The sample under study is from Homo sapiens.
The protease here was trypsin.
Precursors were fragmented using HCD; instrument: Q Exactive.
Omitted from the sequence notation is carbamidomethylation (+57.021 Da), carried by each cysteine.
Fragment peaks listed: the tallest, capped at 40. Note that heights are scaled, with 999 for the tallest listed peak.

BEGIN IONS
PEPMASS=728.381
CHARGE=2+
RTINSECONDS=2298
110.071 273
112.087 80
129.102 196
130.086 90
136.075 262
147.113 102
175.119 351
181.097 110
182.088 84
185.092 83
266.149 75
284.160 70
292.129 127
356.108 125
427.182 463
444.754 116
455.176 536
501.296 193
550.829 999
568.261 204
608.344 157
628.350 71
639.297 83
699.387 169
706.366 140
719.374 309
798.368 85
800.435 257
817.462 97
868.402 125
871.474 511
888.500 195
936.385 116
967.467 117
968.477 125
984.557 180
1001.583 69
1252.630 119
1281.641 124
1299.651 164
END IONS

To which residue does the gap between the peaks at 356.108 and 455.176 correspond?
Gap 99.068: valine (V), residue mass 99.068.

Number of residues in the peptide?
Number of residues: 13.

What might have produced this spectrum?
(pyro)-QEDVIATANLSRR
Match probability: 0.99

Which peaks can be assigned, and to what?
112.087: immonium R-NH3, 175.119: y1+, 356.108: b3+, 427.182: a4+, 444.754: y8++, 455.176: b4+, 501.296: y9++, 550.829: y10++, 568.261: b5+, 608.344: y11++, 628.350: y5-NH3+, 639.297: b6+, 699.387: y6-NH3+, 719.374: precursor-H2O++, 800.435: y7-NH3+, 817.462: y7+, 871.474: y8-NH3+, 888.500: y8+, 984.557: y9-NH3+, 1001.583: y9+, 1281.641: b12+

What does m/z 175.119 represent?
The ion observed at m/z 175.119 is y1+. It represents the last residue (R), charge 1+.

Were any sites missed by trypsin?
The enzyme failed to cut after R12, giving a count of 1.

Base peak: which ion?
Ion y10++ is the peak at m/z 550.829: the last 10 residues (VIATANLSRR), charge 2+.